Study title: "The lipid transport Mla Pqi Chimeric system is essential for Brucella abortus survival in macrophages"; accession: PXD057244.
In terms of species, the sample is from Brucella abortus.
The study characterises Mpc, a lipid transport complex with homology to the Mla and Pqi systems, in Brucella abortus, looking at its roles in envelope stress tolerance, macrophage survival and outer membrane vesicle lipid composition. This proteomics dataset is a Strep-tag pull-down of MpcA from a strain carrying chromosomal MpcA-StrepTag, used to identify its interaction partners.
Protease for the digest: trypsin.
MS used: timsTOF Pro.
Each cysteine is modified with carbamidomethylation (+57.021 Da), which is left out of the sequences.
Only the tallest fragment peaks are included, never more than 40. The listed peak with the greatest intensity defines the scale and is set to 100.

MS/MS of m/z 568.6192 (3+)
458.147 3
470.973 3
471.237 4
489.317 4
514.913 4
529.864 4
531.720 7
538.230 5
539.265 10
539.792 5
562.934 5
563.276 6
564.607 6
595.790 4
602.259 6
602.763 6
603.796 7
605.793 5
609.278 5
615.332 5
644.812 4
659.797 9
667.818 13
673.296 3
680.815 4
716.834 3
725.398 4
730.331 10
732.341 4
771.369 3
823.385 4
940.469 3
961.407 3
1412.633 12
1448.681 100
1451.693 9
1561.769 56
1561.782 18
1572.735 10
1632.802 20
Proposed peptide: AAINQEHAEHDELVK [0.99]
Modifications: none
Theoretical neutral mass: 1702.8275 Da
Cleavages seen: 8 of 14
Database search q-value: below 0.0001
From protein: Molybdopterin synthase sulfur carrier subunit (moaD, Q57E43)
Position in protein: 57-71
Organism: Brucella abortus
Neutral mass: 1702.836 Da
Fragment annotation: 539.265: y9^2+, 562.934: parent-NH3^3+, 603.796: y10^2+, 667.818: y11^2+, 673.296: b12^2+, 940.469: y8, 1448.681: y12, 1561.769: y13, 1632.802: y14